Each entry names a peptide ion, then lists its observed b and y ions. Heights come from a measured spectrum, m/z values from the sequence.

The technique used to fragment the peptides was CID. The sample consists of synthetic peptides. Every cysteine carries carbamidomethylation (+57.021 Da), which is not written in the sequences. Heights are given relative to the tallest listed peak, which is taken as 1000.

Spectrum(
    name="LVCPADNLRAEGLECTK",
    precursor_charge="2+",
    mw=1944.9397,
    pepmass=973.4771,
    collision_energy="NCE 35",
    productMz=[373.190,408.191,470.243,520.271,537.234,645.827,650.318,656.307,703.341,705.364,707.339,738.859,769.885,770.350,787.386,836.382,849.901,867.401,883.434,900.424,907.419,916.935,1039.535,1063.520,1110.572,1176.604,1239.615,1290.647,1296.636,1405.674,1409.721,1476.711,1538.763,1573.764,1698.794,1733.795,1799.841],
    h=[100,110,10,20,70,60,20,70,40,20,230,20,10,30,600,60,40,1000,40,10,70,80,70,60,50,40,240,420,40,50,140,20,160,240,30,30,10],
    ann=["b3","y3","b4","b9^2+","y4","y11^2+","y5","b6","y12^2+","b13^2+","y6","y13^2+","b14^2+","b7","y14^2+","y7","b15^2+","y15^2+","b8","b16^2+","y8","y16^2+","b9","y9","b10","y10","b11","y11","b12","y12","b13","y13","b14","y14","b15","y15","b16"]
)

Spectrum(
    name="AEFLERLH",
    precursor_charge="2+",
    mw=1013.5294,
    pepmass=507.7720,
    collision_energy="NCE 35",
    productMz=[156.077,201.087,269.161,334.198,348.155,407.732,425.262,461.239,472.253,554.305,590.282,667.389,746.383,814.457,859.467],
    h=[110,150,50,30,170,1000,210,50,130,400,30,310,60,310,370],
    ann=["y1","b2","y2","y5^2+","b3","y6^2+","y3","b4","y7^2+","y4","b5","y5","b6","y6","b7"]
)

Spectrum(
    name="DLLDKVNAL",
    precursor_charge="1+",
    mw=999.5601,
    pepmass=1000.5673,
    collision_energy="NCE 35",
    productMz=[342.202,457.229,544.345,585.324,659.372,684.393,772.456,798.436,869.473,885.540],
    h=[50,150,130,170,160,1000,90,360,1000,230],
    ann=["b3","b4","y5","b5","y6","b6","y7","b7","b8","y8"]
)

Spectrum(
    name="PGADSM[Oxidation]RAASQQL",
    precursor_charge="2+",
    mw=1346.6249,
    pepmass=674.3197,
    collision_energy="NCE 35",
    productMz=[226.119,260.160,341.146,388.219,428.178,437.198,475.251,480.714,544.743,546.288,561.764,575.213,597.283,608.772,617.325,625.793,731.314,773.426,802.351,873.388,920.462,960.420,1007.494,1088.479,1122.521,1193.558],
    h=[30,70,220,30,20,20,60,20,170,30,10,10,10,1000,110,30,60,60,110,420,30,110,260,200,40,20],
    ann=["b3","y2","b4","y3","b5","b9^2+","y4","b10^2+","b11^2+","y5","y10^2+","b6","y11^2+","b12^2+","y6","y12^2+","b7","y7","b8","b9","y8","b10","y9","b11","y10","y11"]
)

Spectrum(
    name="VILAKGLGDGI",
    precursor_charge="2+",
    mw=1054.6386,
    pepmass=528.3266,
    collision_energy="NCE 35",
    productMz=[189.123,213.160,326.244,361.172,397.281,422.250,434.269,462.779,474.256,478.792,659.372,695.481,730.409,752.503,843.493,867.530,924.551],
    h=[10,240,80,50,130,140,20,150,10,40,110,140,230,20,1000,40,40],
    ann=["y2","b2","b3","y4","b4","y9^2+","b9^2+","b10^2+","y5","y10^2+","y7","b7","y8","b8","y9","b9","b10"]
)

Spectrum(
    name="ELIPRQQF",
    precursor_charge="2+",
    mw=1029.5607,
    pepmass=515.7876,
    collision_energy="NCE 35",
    productMz=[166.086,243.134,338.182,356.218,369.219,394.724,433.248,451.266,578.305,675.357,737.430,788.441,865.489],
    h=[50,160,410,130,30,80,210,30,20,1000,10,70,70],
    ann=["y1","b2","y5^2+","b3","b6^2+","y6^2+","b7^2+","y7^2+","y4","y5","b6","y6","b7"]
)

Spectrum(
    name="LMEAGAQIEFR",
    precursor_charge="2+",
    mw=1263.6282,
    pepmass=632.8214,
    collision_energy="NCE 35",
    productMz=[245.132,322.187,346.690,374.174,445.212,446.238,451.230,502.233,510.759,564.314,573.270,576.279,692.373,701.329,763.410,814.413,820.431,891.468,943.455,1020.511,1090.524,1151.551],
    h=[280,290,20,230,250,20,470,290,330,400,210,210,440,180,320,250,1000,720,230,980,130,20],
    ann=["b2","y2","y5^2+","b3","b4","y8^2+","y3","b5","y9^2+","y4","b6","y10^2+","y5","b7","y6","b8","y7","y8","b9","y9","b10","y10"]
)

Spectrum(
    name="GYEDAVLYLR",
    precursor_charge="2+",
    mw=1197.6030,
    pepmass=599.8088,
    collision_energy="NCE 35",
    productMz=[175.119,221.092,288.203,350.135,451.266,465.162,489.766,536.199,564.350,571.298,635.267,663.419,734.456,748.351,849.483,911.415,978.525,1024.499],
    h=[30,100,260,60,1000,70,110,330,980,40,540,560,140,690,320,290,260,170],
    ann=["y1","b2","y2","b3","y3","b4","y8^2+","b5","y4","y9^2+","b6","y5","y6","b7","y7","b8","y8","b9"]
)

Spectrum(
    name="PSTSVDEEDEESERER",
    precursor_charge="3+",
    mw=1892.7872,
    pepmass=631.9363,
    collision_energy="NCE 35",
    productMz=[185.092,286.140,338.672,373.172,403.194,460.263,467.715,472.240,525.228,587.267,589.750,654.271,711.784,716.310,761.319,795.824,805.380,845.352,855.358,860.345,898.874,934.422,960.379],
    h=[20,20,10,10,40,20,120,10,30,70,110,160,230,10,240,30,470,20,1000,80,710,20,20],
    ann=["b2","b3","y5^2+","b4","y6^2+","y3","y7^2+","b5","y8^2+","b6","y9^2+","y10^2+","y11^2+","b7","y12^2+","b14^2+","y6","b8","y14^2+","b15^2+","y15^2+","y7","b9"]
)

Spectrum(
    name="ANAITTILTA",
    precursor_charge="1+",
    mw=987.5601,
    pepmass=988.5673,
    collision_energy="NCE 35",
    productMz=[370.208,471.256,518.318,572.304,619.366,685.388,798.472,899.520,917.530],
    h=[20,30,30,50,90,470,480,1000,20],
    ann=["b4","b5","y5","b6","y6","b7","b8","b9","y9"]
)

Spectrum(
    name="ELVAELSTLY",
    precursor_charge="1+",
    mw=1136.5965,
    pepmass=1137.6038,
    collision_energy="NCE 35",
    productMz=[413.239,542.282,655.366,742.398,843.446,956.530],
    h=[32,32,190,79,286,1000],
    ann=["b4","b5","b6","b7","b8","b9"]
)

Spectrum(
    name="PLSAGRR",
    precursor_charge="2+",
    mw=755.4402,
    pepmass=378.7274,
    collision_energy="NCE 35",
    productMz=[175.119,211.144,230.143,273.659,291.672,298.176,330.201,331.220,369.213,388.242,426.235,459.279,546.311,582.336,659.395],
    h=[290,190,30,180,20,70,110,70,1000,60,10,60,350,160,50],
    ann=["y1","b2","y4^2+","y5^2+","b6^2+","b3","y6^2+","y2","b4","y3","b5","y4","y5","b6","y6"]
)

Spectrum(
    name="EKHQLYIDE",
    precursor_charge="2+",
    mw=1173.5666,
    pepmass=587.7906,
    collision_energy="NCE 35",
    productMz=[258.145,263.087,376.171,395.204,400.208,456.751,459.222,514.264,523.262,539.235,636.346,652.319,780.377,799.410,912.494,917.436,1027.521],
    h=[81,721,186,35,35,314,35,1000,442,302,279,128,81,244,407,221,81],
    ann=["b2","y2","y3","b3","b6^2+","b7^2+","y7^2+","b8^2+","b4","y4","b5","y5","y6","b6","b7","y7","b8"]
)

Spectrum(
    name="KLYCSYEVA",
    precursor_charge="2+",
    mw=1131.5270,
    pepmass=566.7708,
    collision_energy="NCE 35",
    productMz=[189.123,242.186,318.166,326.660,405.250,408.191,472.713,481.229,522.247,652.312,728.292,815.376,891.355,944.418,1043.487],
    h=[120,10,30,10,70,20,200,30,1000,30,60,90,20,710,60],
    ann=["y2","b2","y3","b5^2+","b3","b6^2+","b7^2+","y4","b8^2+","b5","y6","b6","y7","b7","b8"]
)